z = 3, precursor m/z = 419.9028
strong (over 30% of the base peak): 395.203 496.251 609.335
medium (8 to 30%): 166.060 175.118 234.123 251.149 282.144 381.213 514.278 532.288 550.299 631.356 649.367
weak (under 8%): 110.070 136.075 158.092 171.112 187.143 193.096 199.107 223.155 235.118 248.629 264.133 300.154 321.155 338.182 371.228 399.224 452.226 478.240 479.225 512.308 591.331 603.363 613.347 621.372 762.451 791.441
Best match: IHPTTVITGYR - secure, 99%
Modifications: none; Molecular formula: C57H92N16O16; Matched intensity: 87%; Backbone bonds with an ion: 7 of 10; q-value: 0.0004
Annotation:
ion	m/z
H immonium	110.07
Y immonium	136.08
y1-NH3+	158.09
internal-PT-CO	171.11
y1+	175.12
internal-PT	199.11
a2+	223.16
internal-HP	235.12
y4++	248.63
b2+	251.15
internal-PTT-H2O	282.14
internal-PTT	300.15
y2-NH3+	321.16
y2+	338.18
internal-VITG	371.23
y3+	395.20
internal-PTTV	399.22
y4-H2O+	478.24
y4-NH3+	479.23
y4+	496.25
internal-PTTVI	512.31
b5-H2O+	532.29
b5+	550.30
y5-H2O+	591.33
y5+	609.34
a6+	621.37
b6-H2O+	631.36
b6+	649.37
b7+	762.45
y7-H2O+	791.44

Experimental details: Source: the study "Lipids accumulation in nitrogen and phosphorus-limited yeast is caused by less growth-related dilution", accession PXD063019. Organisms in this study: Yarrowia lipolytica and Rhodotorula toruloides. Experimental condition: strain: IFO0880; material: cells; method: label-free data-dependent acquisition, Orbitrap Fusion Lumos. Cleavage enzyme: trypsin. Fragmentation | HCD.